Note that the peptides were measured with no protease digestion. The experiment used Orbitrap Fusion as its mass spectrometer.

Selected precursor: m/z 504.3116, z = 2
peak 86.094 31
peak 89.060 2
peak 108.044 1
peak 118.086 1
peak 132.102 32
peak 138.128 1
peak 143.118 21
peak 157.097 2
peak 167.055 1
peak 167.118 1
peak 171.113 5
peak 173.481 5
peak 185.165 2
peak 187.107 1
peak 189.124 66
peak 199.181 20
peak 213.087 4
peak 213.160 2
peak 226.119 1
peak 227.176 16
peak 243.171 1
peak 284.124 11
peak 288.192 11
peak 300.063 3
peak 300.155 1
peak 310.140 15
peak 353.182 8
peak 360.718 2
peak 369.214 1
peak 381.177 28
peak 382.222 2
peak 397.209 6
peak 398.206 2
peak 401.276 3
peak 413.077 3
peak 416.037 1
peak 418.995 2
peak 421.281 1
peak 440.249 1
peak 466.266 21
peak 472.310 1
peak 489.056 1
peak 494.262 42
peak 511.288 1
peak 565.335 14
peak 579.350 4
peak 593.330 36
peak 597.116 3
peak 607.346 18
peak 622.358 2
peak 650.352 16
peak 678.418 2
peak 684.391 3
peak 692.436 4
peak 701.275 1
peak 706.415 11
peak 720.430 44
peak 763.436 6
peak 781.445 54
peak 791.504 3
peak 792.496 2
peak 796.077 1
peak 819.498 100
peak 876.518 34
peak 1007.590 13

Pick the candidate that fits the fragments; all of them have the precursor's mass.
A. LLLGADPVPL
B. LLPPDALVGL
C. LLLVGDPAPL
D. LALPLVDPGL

B, which is LLPPDALVGL.

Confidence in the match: 99%
Identified fragments: y1 at 132.102 | internal VG at 157.097 | y2-H2O at 171.113 | internal LV-CO at 185.165 | y2 at 189.124 | a2 at 199.181 | internal PD at 213.087 | internal LV at 213.160 | b2 at 227.176 | internal PDA at 284.124 | y3 at 288.192 | internal DAL at 300.155 | internal PPD at 310.140 | internal PPDA at 381.177 | internal PDAL at 397.209 | y4 at 401.276 | b4 at 421.281 | y5 at 472.310 | internal PPDAL at 494.262 | a6 at 579.350 | internal PPDALV at 593.330 | b6 at 607.346 | y7 at 684.391 | a7 at 692.436 | b7 at 720.430 | y8-H2O at 763.436 | y8 at 781.445 | a8 at 791.504 | b8 at 819.498 | b9 at 876.518